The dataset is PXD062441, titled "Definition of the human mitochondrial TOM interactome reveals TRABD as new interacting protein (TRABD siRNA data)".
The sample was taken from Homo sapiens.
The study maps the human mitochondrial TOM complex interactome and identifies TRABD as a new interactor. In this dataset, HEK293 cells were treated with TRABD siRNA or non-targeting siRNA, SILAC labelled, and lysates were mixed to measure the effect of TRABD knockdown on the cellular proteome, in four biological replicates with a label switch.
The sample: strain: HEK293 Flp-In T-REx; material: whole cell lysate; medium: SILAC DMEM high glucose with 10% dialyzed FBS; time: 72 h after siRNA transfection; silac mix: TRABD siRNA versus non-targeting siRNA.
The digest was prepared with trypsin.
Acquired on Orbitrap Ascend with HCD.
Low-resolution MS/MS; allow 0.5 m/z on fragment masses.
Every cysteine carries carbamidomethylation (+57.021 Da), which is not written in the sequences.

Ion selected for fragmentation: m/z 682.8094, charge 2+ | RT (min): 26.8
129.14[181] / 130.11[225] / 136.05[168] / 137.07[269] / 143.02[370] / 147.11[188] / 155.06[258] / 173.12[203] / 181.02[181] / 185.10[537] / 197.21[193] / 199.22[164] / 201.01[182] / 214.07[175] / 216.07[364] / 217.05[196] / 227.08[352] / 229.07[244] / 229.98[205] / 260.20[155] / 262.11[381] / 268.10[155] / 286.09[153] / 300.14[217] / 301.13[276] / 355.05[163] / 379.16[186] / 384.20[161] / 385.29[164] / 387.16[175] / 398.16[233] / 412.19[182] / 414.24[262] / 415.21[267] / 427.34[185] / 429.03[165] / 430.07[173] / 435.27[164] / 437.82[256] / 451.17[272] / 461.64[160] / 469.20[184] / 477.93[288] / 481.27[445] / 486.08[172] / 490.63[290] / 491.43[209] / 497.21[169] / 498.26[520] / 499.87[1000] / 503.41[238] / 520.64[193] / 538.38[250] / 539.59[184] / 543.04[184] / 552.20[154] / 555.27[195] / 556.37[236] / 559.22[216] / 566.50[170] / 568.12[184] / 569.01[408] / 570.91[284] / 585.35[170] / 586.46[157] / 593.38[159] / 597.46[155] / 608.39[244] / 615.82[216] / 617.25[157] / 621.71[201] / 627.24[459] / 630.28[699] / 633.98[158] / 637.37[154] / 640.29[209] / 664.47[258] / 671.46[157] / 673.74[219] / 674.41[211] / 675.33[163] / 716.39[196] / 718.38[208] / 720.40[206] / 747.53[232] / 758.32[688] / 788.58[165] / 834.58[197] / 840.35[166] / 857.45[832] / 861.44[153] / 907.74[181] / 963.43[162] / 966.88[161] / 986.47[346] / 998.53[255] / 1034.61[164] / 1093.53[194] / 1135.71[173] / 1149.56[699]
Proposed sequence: SQYEVMAEQNR[Label:13C(6)15N(4)] (0.99)
Calculated mass: 1363.6066 Da | Mass error: -1.7 ppm | Share of listed intensity explained: 20% | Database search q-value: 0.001 | Source protein: Keratin, type I cytoskeletal 19 (KRT19, P08727) | Organism: Homo sapiens
What each peak is: 136.05 Imm-Y, 185.10 y1, 216.07 b2, 379.16 b3, 427.34 y3, 556.37 y4, 627.24 y5, 673.74 p-18(2+), 758.32 y6, 840.35 y7-17, 857.45 y7, 986.47 y8, 1149.56 y9